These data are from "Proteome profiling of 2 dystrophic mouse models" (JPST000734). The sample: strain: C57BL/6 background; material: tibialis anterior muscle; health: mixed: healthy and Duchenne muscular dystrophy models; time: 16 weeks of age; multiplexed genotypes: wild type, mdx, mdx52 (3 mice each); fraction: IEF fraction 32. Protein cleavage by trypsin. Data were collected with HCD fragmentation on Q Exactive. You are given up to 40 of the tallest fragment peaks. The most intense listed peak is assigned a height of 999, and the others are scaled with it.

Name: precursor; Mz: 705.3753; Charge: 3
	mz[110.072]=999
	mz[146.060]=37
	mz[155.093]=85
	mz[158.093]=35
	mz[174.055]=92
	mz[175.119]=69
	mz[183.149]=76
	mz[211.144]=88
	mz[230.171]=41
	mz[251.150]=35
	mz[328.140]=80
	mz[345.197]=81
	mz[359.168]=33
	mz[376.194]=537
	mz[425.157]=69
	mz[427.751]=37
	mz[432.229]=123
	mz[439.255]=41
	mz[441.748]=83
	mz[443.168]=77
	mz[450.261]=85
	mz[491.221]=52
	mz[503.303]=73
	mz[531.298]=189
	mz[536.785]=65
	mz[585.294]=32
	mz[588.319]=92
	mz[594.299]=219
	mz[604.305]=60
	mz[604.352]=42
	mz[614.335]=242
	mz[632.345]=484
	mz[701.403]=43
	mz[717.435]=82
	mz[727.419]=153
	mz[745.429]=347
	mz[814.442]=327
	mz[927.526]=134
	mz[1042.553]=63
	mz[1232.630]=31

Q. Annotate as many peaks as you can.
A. y1 (175.119), y4 (376.194), y5 (491.221), y6 (604.305), y8 (814.442), y9 (927.526), y10 (1042.553), y11 (1232.630), b1 (345.197), b2 (432.229), b3 (531.298), b4 (632.345), b5 (745.429), b6²⁺ (441.748), b7²⁺ (536.785), b8²⁺ (594.299), y1-NH3 (158.093), y4-NH3 (359.168), b4-H2O (614.335), b5-H2O (727.419), b8-H2O²⁺ (585.294), a3 (503.303), a4 (604.352), a5 (717.435), internal LP-CO (183.149), internal LP (211.144), internal LH (251.150), internal HW(kyn) (328.140), internal DLPL (439.255), internal HW(kyn)D (443.168), H immonium (110.072), cleaved tag (230.171)

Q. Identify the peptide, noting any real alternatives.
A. (tmt)-DSVTLHW(kyn)DLPLIDGGSR
Conf.: probable
Other candidates: nothing close

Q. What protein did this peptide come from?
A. Titin (Ttn, A2ASS6), residues 22671 to 22687.

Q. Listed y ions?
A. y1, y4, y5, y6, y8, y9, y10 and y11.